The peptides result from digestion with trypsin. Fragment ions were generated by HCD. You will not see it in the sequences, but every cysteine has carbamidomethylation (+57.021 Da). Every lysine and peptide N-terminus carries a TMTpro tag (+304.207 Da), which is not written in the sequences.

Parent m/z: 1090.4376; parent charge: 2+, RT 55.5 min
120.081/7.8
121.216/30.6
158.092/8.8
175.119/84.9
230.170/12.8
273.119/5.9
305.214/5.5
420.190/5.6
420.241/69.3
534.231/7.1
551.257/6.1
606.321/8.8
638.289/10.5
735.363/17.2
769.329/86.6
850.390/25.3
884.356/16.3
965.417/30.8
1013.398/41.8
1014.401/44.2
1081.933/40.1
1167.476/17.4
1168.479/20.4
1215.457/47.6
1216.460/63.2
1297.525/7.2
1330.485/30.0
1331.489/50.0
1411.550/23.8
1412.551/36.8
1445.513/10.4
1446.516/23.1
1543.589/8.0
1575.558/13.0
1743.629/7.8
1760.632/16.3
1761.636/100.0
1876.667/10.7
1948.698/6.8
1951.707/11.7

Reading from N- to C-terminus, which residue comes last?
That is arginine (R).

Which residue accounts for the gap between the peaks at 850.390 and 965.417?
The difference is 115.027, which corresponds to aspartate (D), residue mass 115.027.

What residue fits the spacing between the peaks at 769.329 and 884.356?
Spacing 115.027 -> aspartate (D), residue mass 115.027.

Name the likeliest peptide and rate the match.
DWEDDSDEDMSNFDR
Reliability: secure

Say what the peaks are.
120.081 imm(F); 158.092 y1-NH3; 175.119 y1; 273.119 y2-NH3; 305.214 tag ion; 420.190 y3-NH3; 420.241 b1; 534.231 y4-NH3; 551.257 y4; 606.321 b2; 638.289 y5; 735.363 b3; 769.329 y6; 850.390 b4; 884.356 y7; 965.417 b5; 1013.398 y8; 1014.401 y8 isotope; 1081.933 prec-NH3 2+; 1167.476 b7; 1168.479 b7 isotope; 1215.457 y10; 1216.460 y10 isotope; 1330.485 y11; 1411.550 b9; 1412.551 b9 isotope; 1445.513 y12; 1760.632 y14

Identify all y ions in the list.
y1, y4, y5, y6, y7, y8, y10, y11, y12 and y14.

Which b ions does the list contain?
b1, b2, b3, b4, b5, b7 and b9.

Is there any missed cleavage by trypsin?
The peptide contains none.

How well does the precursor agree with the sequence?
With a calculated m/z of 1090.4377, the error comes to -0.1 ppm.